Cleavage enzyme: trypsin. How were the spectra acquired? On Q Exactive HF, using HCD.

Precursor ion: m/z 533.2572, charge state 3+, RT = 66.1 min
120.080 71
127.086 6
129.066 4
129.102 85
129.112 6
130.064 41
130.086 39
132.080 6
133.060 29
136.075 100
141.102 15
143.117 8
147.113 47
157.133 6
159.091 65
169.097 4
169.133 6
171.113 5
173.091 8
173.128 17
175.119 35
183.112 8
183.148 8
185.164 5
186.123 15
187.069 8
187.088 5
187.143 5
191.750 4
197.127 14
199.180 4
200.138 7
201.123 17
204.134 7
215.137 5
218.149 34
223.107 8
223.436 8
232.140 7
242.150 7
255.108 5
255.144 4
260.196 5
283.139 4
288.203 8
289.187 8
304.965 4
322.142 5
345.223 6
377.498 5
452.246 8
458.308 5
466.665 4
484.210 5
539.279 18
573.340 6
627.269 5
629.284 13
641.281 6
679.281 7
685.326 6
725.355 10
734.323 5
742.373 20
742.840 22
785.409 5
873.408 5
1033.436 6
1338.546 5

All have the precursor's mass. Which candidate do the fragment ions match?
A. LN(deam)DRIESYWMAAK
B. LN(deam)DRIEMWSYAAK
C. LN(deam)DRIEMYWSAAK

LN(deam)DRIEMWSYAAK, candidate B. Per candidate, the matched b and y ions number 6 for A, 10 for B and 8 for C.

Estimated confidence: very high, 98%
Peak annotations: 147.11 = y1 +K, 218.15 = y2 +A, 289.19 = y3 +A, 452.25 = y4 +Y, 539.28 = y5 +S, 725.36 = y6 +W, 685.33 = y11++, 742.84 = y12++ +N(deam), 742.37 = b6, 873.41 = b7 +M, 129.10 = y1-H2O, 130.09 = y1-NH3, 200.14 = y2-H2O, 484.21 = y8-H2O++, 734.32 = y12-NH3++, 201.12 = a2, 129.11 = Imm-R, 136.08 = Imm-Y, 159.09 = Imm-W